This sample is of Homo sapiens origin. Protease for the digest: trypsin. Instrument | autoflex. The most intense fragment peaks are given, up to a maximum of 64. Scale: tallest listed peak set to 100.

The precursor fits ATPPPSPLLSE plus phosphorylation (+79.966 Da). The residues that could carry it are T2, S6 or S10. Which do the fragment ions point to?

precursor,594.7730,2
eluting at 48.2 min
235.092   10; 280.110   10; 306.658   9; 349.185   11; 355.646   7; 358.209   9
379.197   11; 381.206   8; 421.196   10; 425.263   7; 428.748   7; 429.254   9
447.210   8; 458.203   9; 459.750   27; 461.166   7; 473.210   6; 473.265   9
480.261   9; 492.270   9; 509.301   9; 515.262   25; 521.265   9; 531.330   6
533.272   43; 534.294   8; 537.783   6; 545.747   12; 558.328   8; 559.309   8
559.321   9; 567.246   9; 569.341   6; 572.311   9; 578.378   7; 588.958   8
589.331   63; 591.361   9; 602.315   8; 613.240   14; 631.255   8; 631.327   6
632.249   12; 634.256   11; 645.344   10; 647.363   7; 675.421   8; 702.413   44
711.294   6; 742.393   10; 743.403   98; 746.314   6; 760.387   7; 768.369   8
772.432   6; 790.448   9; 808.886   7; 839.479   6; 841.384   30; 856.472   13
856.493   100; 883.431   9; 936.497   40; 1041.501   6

The ion evidence from y6 at 645.344, y7 at 742.393 and y9 at 936.497 matches a modified T2 and not a modification on S6. y7 at 742.393, b8 at 841.384 and y9 at 936.497 can be matched with the modification on T2, but not with it on S10. Site: T2. Peptide: AT[+79.9663]PPPSPLLSE.

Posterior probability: 0.90
Runners-up: ATPPPS[+79.9663]PLLSE - 0.05
Labelled peaks for the first candidate: y2 (235.09), b4-H3PO4 (349.19), PPPS internal (379.20), b6-H3PO4 (533.27), PPPSPL internal (589.33), b6-H2O (613.24), y6 (645.34), y7 (742.39), b8-H3PO4 (743.40), b8 (841.38), b9-H3PO4 (856.49), y9 (936.50), b10 (1041.50)